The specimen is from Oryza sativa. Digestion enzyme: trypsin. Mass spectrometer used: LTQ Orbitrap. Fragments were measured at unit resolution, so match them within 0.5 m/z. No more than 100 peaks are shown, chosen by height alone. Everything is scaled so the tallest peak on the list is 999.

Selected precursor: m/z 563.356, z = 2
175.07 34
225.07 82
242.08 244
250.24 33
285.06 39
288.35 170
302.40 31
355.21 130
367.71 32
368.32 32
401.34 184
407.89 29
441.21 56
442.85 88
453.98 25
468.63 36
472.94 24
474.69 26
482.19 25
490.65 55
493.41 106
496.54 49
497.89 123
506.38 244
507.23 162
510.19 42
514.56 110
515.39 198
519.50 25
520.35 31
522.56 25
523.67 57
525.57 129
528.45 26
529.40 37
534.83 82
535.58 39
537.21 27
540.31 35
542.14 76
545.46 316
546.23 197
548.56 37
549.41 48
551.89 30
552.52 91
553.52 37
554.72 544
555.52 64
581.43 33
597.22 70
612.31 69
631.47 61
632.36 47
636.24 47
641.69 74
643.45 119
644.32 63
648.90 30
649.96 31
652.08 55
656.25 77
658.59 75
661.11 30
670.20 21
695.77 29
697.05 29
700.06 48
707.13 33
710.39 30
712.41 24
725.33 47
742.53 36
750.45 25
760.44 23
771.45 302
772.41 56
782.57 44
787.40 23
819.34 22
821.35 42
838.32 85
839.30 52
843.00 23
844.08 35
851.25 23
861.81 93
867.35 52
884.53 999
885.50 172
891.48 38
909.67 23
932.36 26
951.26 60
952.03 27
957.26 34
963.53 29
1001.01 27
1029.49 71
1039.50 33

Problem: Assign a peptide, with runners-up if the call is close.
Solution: IQIQEILIR, very strong, 99%

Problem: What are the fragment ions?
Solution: 175.07: y1; 225.07: b2-NH3; 242.08: b2; 288.35: y2; 355.21: b3; 401.34: y3; 442.85: y7^2+; 497.89: y8-H2O^2+; 514.56: y4; 554.72: precursor-H2O^2+; 612.31: b5; 643.45: y5; 644.32: y5 13C; 725.33: b6; 771.45: y6; 772.41: y6 13C; 838.32: b7; 839.30: b7 13C; 884.53: y7; 885.50: y7 13C

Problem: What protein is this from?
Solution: Inositol-tetrakisphosphate 1-kinase 6 (ITPK6, Q0J0B2), residues 318 to 326; it is shared, with other genes numbering 2.

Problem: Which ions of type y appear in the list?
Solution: y1, y2, y3, y4, y5, y6 and y7.